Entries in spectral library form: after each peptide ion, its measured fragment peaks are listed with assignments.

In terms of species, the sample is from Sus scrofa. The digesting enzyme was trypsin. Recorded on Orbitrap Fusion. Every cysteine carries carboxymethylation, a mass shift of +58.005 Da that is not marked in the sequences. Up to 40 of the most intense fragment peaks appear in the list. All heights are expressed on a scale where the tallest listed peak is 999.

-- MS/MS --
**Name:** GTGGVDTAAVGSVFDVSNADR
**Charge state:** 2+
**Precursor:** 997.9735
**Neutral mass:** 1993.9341
  1803.536/80
  1623.765/127 "y16"
  1508.737/85 "y15"
  1408.680/138
  1407.695/130 "y14"
  1371.776/72
  1338.628/119
  1337.645/359 "y13 M+1"
  1336.651/357 "y13"
  1267.594/85
  1265.609/359 "y12"
  1168.564/79
  1166.547/999 "y11"
  1149.551/71
  1109.532/200 "y10"
  1022.475/128 "y9"
  989.463/127 "p-NH3^2"
  923.423/222 "y8"
  811.388/134 "b10-H2O"
  776.356/106 "y7"
  737.312/71
  730.340/89 "b9"
  712.322/130 "b9-H2O"
  700.327/75
  661.325/209 "y6"
  659.302/85 "b8"
  637.287/77
  572.269/76
  570.250/73 "b7-H2O"
  562.256/198 "y5"
  480.776/96
  334.598/71
  300.042/69
  290.144/73 "y2"
  175.119/141 "y1"
  173.527/136
  173.515/227
  173.503/219
  173.497/752
  173.462/210
Confidence: 99%

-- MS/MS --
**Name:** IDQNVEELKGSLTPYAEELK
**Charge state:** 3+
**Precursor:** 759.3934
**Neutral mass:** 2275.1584
  1335.708/95 "y12"
  1217.544/80
  1207.617/414 "y11"
  1162.623/187
  1082.042/637 "y19^2"
  1073.527/132 "y19-NH3^2"
  1063.561/236 "y9"
  1025.031/316 "y18^2 M+1"
  1024.530/189 "y18^2"
  1016.020/251 "y18-NH3^2"
  992.517/93
  967.466/88
  960.498/339 "y17^2"
  950.480/310 "y8"
  941.455/79 "b8"
  903.469/275 "y16^2"
  854.446/409 "y15^2 M+1"
  853.945/316 "y15^2"
  849.434/999 "y7"
  846.431/163
  844.932/103 "y15-H2O^2"
  802.894/80
  790.426/108
  789.416/101 "y14^2"
  752.380/77 "y6"
  682.331/100
  677.346/174
  676.326/120
  589.319/122 "y5"
  570.291/111 "b5"
  561.299/78
  471.222/102 "b4"
  425.221/306 "y7^2"
  357.177/99 "b3"
  260.197/78 "y2"
  244.093/82 "internal DQ"
  229.118/166 "b2"
  201.123/135 "a2"
  173.504/78
  173.472/910
Confidence: 99%